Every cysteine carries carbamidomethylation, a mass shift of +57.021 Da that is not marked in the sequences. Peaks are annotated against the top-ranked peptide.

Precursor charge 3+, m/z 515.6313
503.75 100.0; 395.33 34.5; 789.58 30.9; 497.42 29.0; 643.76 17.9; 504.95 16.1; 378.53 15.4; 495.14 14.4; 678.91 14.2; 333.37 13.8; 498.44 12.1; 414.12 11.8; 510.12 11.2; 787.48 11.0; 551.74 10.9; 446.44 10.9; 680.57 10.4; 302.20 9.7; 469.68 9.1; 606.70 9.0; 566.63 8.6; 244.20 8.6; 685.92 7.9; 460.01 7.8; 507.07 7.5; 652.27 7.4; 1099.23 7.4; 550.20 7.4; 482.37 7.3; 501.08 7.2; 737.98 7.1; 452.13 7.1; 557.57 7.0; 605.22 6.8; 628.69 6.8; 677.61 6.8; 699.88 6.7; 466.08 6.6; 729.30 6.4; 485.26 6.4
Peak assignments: 333.37 y3+, 395.33 y7++, 446.44 y4+, 452.13 y8++, 485.26 b6+, 501.08 b11++, 510.12 precursor-H2O+++, 557.57 y11-H2O++, 566.63 y11++, 685.92 b15++, 789.58 y7+
Match: AAVTAASALPFVIGTR
Probability: 0.90
Not ruled out: -
Molecular formula: C70H117N19O20 | Mass error: -0.1 ppm | Explained intensity: 27% | Cleavages seen: 8 of 15 | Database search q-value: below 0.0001 | Neutral mass: 1543.872 Da | Order not shown by the fragments: A1-A5, S7-A8, P10-F11, G14-T15

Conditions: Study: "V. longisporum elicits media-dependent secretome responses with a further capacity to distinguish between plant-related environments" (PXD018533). Sample source (organism): Verticillium longisporum. The sample: strain: Vl43; material: culture supernatant (exoproteome); medium: simulated xylem medium; time: 4 days in test medium after 4 days pre-culture. Proteolytic enzyme: trypsin. Data were collected with CID fragmentation on LTQ Orbitrap Velos. The fragment scans are low resolution (about ±0.5 m/z).